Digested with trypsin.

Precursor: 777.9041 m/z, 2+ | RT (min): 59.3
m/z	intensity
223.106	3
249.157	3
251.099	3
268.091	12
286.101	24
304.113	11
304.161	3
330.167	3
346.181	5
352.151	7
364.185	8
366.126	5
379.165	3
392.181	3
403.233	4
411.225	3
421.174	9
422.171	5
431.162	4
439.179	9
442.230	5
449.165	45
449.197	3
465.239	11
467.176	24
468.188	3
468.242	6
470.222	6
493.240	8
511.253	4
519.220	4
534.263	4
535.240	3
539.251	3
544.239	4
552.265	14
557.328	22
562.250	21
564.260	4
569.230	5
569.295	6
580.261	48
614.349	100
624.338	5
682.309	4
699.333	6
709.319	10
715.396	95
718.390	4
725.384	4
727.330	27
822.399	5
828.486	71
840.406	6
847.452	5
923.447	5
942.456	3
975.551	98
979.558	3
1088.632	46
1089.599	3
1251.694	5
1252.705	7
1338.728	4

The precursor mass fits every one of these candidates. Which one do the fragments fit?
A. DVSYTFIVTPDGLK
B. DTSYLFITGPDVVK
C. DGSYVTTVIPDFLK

Best fit: B
The number of matched b and y ions is 0 for A, 13 for B and 0 for C.

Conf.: almost certain
Labelled peaks: 286.101: b3-H2O, 304.113: b3, 352.151: int TSY, 364.185: int SYL, 411.225: int PDVV, 439.179: a4, 449.165: b4-H2O, 467.176: b4, 511.253: int SYLF, 552.265: a5, 557.328: y5, 562.250: b5-H2O, 580.261: b5, 614.349: y6, 699.333: a6, 709.319: b6-H2O, 715.396: y7, 727.330: b6, 822.399: b7-H2O, 828.486: y8, 840.406: b7, 923.447: b8-H2O, 975.551: y9, 1088.632: y10, 1251.694: y11, 1252.705: y11 isotope, 1338.728: y12